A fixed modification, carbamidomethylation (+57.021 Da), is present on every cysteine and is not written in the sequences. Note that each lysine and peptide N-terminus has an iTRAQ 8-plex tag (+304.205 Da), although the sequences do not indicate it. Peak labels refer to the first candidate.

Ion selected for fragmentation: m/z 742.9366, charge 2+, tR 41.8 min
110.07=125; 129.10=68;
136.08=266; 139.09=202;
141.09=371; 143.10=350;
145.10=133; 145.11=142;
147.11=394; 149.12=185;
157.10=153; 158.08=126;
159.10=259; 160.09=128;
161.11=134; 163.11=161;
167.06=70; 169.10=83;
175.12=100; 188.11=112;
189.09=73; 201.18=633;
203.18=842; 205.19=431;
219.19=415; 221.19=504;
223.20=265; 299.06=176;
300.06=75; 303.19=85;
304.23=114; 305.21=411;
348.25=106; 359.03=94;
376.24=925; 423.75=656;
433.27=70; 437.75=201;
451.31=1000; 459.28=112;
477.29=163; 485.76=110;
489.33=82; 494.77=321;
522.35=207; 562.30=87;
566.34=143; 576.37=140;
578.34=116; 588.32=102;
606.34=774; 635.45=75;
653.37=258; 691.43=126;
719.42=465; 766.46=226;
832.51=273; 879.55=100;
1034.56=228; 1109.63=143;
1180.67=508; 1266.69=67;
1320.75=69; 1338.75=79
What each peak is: y1 (451.31), y2 (566.34), y3 (653.37), y4 (766.46), y5 (879.55), y7 (1109.63), b1 (376.24), b2 (477.29), b3 (606.34), b4 (719.42), b5 (832.51), b7 (1034.56), b2-H2O (459.28), b3-H2O (588.32), a1 (348.25), a3 (578.34), a4 (691.43)
Proposed peptides: {"ATEILSDK": 0.99}
Molecular formula: C51[13C]14H113N15[15N]2O21 | Error: -8.1 ppm | Backbone bonds with an ion: 7 of 7

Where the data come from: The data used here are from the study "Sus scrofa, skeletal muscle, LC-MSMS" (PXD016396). Sample origin: Sus scrofa domesticus. enzyme=trypsin. Fragment spectra were generated by HCD and measured on Orbitrap Fusion.